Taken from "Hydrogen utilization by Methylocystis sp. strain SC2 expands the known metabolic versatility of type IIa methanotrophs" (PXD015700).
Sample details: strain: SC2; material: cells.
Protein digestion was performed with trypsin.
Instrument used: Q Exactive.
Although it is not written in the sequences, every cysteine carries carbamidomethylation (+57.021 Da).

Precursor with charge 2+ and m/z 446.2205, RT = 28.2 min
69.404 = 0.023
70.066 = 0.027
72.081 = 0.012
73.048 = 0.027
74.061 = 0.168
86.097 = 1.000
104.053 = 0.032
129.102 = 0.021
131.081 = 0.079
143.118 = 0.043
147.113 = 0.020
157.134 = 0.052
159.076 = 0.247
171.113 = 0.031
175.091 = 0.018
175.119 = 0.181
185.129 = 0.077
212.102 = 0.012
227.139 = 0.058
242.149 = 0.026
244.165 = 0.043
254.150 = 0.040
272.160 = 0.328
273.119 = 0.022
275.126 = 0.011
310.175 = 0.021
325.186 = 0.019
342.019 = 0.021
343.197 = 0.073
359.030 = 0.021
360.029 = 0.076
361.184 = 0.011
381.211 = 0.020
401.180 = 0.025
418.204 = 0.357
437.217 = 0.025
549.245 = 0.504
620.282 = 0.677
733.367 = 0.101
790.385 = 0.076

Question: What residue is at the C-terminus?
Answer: That is arginine (R).

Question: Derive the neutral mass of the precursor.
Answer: Neutral mass: 890.426 Da; formula: (m/z − 1.00728) × 2.

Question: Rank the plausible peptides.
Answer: TGLAMGADR
Match confidence: 0.99

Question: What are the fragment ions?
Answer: 74.06 a1; 86.10 imm(L/I); 104.05 imm(M); 131.08 a2; 143.12 internal-GL-CO; 157.13 internal-LA-CO; 159.08 b2; 171.11 internal-GL; 175.12 y1; 185.13 internal-LA; 242.15 internal-GLA; 244.17 a3; 254.15 b3-H2O; 272.16 b3; 273.12 y2-NH3; 275.13 y5++; 325.19 b4-H2O; 343.20 b4; 361.18 y3; 401.18 y4-NH3; 418.20 y4; 437.22 precursor-H2O++; 549.25 y5; 620.28 y6; 733.37 y7; 790.39 y8

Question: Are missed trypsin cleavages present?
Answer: None present.

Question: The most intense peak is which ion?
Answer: The annotation at m/z 86.097 is imm(L/I), which stands for the immonium ion of leucine or isoleucine.

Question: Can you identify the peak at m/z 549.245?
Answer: The ion y5 gives the peak at m/z 549.245; it corresponds to the last 5 residues (MGADR), charge 1+.

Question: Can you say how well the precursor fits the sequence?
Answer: That is an error of -1.7 ppm, since the calculated m/z is 446.2213.